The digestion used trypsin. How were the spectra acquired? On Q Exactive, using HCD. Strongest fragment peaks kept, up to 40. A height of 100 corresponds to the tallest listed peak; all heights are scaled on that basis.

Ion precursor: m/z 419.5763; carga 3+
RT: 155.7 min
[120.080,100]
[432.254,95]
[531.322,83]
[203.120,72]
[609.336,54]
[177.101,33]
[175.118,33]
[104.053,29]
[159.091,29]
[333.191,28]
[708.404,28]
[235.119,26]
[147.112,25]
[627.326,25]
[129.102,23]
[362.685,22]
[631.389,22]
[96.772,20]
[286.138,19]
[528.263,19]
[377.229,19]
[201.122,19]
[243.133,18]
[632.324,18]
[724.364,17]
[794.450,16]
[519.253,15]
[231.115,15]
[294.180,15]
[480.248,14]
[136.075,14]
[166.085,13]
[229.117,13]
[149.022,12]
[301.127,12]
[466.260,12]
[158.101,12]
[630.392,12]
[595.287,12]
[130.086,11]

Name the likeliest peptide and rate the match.
LEVGEVVVGTVR
Match confidence: very strong

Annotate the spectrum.
y(1) = 175.118, b(2) = 243.133, internal EVG = 286.138, y(4) = 432.254, b(5) = 528.263, y(5) = 531.322, b(6) = 627.326, y(6) = 630.392